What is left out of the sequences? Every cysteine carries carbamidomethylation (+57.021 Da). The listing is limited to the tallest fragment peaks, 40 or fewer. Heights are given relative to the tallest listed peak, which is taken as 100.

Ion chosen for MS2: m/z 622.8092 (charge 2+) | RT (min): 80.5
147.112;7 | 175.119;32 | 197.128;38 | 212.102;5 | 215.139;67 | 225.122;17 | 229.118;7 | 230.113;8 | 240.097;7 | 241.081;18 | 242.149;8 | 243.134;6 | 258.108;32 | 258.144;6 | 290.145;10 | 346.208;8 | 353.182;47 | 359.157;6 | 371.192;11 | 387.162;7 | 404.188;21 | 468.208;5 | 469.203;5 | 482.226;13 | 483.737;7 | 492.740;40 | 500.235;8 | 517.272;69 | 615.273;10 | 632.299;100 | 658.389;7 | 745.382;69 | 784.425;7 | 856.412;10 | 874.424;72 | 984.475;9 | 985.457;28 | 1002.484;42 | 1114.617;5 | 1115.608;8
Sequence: EIQEIDLNDR, probability 99%
Theoretical neutral mass: 1243.6044 Da | Precursor error: -0.5 ppm | Share of listed intensity explained: 85% | Backbone bonds with an ion: 8 of 9 | Protein: Uncharacterized protein (Bd1184, Q6MNQ6) | Protein's organism: Bdellovibrio bacteriovorus | Neutral mass: 1243.604 Da | Residues whose order the peaks leave open: E1-I2
Peak labels: {"y1": 175.12, "a2": 215.14, "b2-18": 225.12, "int(ID)": 229.12, "int(QE-28)": 230.11, "int(QE-18)": 240.10, "int(IQ)": 242.15, "b2": 243.13, "int(QE)": 258.11, "y2": 290.15, "b3-18": 353.18, "b3": 371.19, "y3-17": 387.16, "y3": 404.19, "b4-18": 482.23, "y8-18^2+": 492.74, "b4": 500.24, "y4": 517.27, "y5-17": 615.27, "y5": 632.30, "y6": 745.38, "y7-18": 856.41, "y7": 874.42, "y8-18": 984.48, "y8-17": 985.46, "y8": 1002.48}

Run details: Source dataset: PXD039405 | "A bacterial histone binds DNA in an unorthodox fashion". Sample details: organism: Bdellovibrio bacteriovorus; material: cells; extract: whole cell extract; method: Q Exactive, HCD, 120 min gradient. Cleaved with trypsin. Fragmentation was done with HCD.